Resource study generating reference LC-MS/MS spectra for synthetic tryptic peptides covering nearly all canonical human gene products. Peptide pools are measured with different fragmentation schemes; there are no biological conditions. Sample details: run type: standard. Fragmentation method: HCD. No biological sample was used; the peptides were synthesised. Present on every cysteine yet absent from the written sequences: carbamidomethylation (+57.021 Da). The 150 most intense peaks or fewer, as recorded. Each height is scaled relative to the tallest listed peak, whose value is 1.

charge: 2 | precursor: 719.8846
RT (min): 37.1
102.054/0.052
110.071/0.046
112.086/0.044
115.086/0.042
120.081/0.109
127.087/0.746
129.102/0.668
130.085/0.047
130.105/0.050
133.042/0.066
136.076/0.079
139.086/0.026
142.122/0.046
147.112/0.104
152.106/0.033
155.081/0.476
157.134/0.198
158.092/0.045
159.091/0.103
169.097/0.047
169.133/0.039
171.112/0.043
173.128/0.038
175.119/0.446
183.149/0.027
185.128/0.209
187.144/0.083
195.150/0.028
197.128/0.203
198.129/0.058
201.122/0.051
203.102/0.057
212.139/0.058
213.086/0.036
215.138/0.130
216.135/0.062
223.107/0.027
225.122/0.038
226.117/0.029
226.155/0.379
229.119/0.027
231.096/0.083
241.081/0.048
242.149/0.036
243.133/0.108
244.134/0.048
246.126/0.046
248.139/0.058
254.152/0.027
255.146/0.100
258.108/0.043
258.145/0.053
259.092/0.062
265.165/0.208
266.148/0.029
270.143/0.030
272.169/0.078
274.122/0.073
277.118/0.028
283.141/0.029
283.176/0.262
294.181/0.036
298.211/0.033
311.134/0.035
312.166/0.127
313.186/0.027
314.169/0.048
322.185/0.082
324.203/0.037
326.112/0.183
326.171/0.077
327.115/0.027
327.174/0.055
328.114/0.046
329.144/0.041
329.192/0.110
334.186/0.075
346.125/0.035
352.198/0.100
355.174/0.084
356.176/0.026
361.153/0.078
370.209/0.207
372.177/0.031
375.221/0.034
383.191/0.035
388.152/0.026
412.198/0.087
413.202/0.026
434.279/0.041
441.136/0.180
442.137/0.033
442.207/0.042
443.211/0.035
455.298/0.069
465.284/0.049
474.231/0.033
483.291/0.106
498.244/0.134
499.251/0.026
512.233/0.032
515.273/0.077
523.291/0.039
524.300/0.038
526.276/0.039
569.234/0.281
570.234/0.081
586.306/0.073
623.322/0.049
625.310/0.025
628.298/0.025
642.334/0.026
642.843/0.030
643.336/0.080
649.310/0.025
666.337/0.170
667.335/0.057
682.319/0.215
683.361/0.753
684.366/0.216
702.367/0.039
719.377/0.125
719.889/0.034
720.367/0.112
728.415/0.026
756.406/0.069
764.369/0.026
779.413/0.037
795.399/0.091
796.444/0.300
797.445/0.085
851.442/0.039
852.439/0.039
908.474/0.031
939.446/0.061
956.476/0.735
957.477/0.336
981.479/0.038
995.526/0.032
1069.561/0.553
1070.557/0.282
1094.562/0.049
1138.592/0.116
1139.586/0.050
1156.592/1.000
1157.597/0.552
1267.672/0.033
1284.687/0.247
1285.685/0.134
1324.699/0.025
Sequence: GPKSLCLPAWGPR
Probability: 0.99
Alternative assignments: none
PTMs: only the fixed ones | Chemical formula: C65H103N19O16S | Calculated mass: 1437.7551 Da | Explained intensity: 62% | Order not fixed by the main ion series: G1-P2
Ion assignments: 1156.592 = y10+, 683.361 = y6+, 127.087 = a2+, 956.476 = y8+, 1069.561 = y9+, 1157.597 = y10+ isotope, 155.081 = b2+, 175.119 = y1+, 226.155 = int(PK), 957.477 = y8+ isotope, 796.444 = y7+, 1070.557 = y9+ isotope, 283.176 = b3+, 1284.687 = y11+, 684.366 = y6+ isotope, 265.165 = b3-H2O+, 370.209 = b4+, 666.337 = y6-NH3+, 1285.685 = y11+ isotope, 498.244 = y4-NH3+, 312.166 = y3-NH3+, 329.192 = y3+, 483.291 = b5+, 159.091 = immonium W, 352.198 = b4-H2O+, 255.146 = y2-NH3+, 412.198 = int(PAWG), 797.445 = y7+ isotope, 355.174 = int(PAW), 272.169 = y2+, 361.153 = int(SLC), 515.273 = y4+, 586.306 = y5+, 274.122 = int(LC), 756.406 = b7+, 455.298 = a5+, 133.042 = immonium C(cam), 216.135 = int(KS), 939.446 = y8-NH3+, 667.335 = y6-NH3+ isotope, 201.122 = int(SL), 465.284 = b5-H2O+, 169.097 = int(PA), 246.126 = int(LC-CO), 158.092 = y1-NH3+, 112.086 = immonium R-NH3, 173.128 = int(SL-CO), 779.413 = y7-NH3+, 642.843 = y11++, 266.148 = b3-NH3+, 313.186 = int(PKS), 356.176 = int(PAW) isotope, 413.202 = int(PAWG) isotope, 499.251 = y4-NH3+ isotope, 728.415 = a7+, 625.310 = b6-H2O+